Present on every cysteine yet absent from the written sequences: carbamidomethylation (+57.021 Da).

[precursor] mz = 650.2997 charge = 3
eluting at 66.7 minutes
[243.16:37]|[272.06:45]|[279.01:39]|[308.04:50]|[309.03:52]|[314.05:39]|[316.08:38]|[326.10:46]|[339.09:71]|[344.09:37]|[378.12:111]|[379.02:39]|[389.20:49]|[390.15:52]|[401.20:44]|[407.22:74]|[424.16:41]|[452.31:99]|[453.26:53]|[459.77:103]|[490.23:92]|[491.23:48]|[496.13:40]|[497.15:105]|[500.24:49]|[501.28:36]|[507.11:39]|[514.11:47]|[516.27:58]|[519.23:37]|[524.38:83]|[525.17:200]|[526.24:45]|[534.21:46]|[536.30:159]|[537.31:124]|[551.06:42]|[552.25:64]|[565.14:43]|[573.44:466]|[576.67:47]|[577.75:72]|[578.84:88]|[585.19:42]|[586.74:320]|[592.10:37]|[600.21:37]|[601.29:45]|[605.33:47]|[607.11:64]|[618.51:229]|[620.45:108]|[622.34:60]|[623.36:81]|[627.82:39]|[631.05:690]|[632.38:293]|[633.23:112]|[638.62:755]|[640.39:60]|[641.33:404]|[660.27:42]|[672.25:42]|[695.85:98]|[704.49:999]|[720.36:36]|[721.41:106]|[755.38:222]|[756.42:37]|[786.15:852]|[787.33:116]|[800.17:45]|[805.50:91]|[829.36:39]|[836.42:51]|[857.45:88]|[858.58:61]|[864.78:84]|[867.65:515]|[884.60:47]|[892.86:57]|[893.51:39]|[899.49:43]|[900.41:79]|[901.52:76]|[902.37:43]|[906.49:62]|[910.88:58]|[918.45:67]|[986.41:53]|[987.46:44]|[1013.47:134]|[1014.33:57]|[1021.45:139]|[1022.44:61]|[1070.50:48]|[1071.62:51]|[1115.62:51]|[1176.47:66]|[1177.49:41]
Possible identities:
- QSYYFDNLYHQTGQGK (prob. 0.99)
Modified residues: none
Calculated monoisotopic mass: 1947.8751 Da
Error: +1.1 ppm
Explained intensity: 44%
Bonds covered: 10 of 15
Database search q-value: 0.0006
From protein: Phosphoglycerol transferase MdoB-like AlkP superfamily enzyme (HNR31_000223, A0A7W0BWI9)
Protein's organism: Thermaerobacillus caldiproteolyticus
Order not shown by the fragments: Q1-S2, N7-L8, G13-K16
Peak assignments:
ion	m/z
y12^2	704.49
y13^2	786.15
y11^2	631.05
y14^2	867.65
y10^2	573.44
y6	618.51
y7	755.38
b4-NH3	525.17
b8-H2O or y9-H2O	1013.47
y7^2	378.12
b11-H2O^2	721.41
y8^2	459.77
y5	490.23
y14^3	578.84
y13^3 or b4-H2O	524.38
y4	389.20
b4-NH3 M+1	526.24
y7 M+1	756.42

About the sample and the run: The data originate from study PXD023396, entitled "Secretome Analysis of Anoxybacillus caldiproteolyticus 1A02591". organism=Thermaerobacillus caldiproteolyticus. Conditions of this sample: strain: 1A02591; material: culture supernatant (secretome); medium: casein medium (0.3% casein, 0.2% yeast extract, artificial seawater, pH 7.5); time: 12 h growth at 55°C; extract: TCA/acetone precipitated proteins, trypsin digest; genome: JAEILW000000000. The digestion used trypsin. How were the spectra acquired? On LTQ Orbitrap Elite, using CID. MS2 resolution: low (0.5 m/z tolerance).